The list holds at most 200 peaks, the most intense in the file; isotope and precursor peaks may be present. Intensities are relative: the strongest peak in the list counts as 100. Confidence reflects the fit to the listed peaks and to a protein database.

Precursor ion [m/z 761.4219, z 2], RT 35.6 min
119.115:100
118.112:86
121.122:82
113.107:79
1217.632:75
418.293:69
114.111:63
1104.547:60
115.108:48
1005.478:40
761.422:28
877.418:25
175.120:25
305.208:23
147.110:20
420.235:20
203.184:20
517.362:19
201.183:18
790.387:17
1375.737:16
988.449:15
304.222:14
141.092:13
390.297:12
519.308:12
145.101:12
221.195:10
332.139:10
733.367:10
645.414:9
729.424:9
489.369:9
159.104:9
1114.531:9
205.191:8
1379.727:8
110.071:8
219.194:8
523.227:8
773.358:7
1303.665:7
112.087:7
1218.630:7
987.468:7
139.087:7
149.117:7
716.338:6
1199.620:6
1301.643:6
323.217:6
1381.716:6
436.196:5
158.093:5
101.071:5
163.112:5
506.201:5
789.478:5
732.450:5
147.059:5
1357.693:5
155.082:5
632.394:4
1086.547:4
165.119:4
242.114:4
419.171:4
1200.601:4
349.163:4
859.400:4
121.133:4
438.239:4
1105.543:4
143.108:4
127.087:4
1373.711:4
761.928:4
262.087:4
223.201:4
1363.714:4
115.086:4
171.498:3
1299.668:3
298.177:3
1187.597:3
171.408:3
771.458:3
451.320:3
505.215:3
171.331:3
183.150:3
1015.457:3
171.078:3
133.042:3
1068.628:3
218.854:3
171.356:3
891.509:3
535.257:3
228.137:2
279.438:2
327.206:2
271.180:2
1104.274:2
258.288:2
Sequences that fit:
1. [+304.2054]-LVQSGPLSSC[+71.0371]R (confidence 0.90)
Molecular formula: C57[13C]7H112N19[15N]O20S | Calculated mass: 1520.8288 Da | Matched intensity: 66% | Bond coverage: 9 of 10 | Measured neutral mass: 1520.829 Da
Peak identities:
tag reporter	119.115
tag reporter	118.112
tag reporter	121.122
tag reporter	113.107
b1	418.293
tag reporter	114.111
y10	1104.547
tag reporter	115.108
y9	1005.478
precursor^2	761.422
y8	877.418
y1	175.120
b2	517.362
y7	790.387
y9-NH3	988.449
a1	390.297
y2-NH3	332.139
y6	733.367
b3	645.414
a2	489.369
y4	523.227
y7-NH3	773.358
imm. R-NH3	112.087
y9-H2O	987.468
y6-NH3	716.338
y3	436.196
y1-NH3	158.093
imm. Q	101.071
y4-NH3	506.201
b5	789.478
b4	732.450
internal GP	155.082
y10-H2O	1086.547
internal SGP	242.114
y3-NH3	419.171
y2	349.163
y8-H2O	859.400
y10+i	1105.543
internal GP-CO	127.087
precursor^2+i	761.928
internal SC[+71.0371]	262.087
internal PLS	298.177
b5-H2O	771.458
y4-H2O	505.215
b8-H2O	1068.628

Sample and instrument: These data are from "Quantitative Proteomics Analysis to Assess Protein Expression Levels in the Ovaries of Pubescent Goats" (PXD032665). Source organism: Capra hircus. Conditions of this sample: strain: Anhui white goat; material: ovary; itraq mix: prepubertal and pubertal ovaries. enzyme=trypsin. Spectrometer: Q Exactive HF.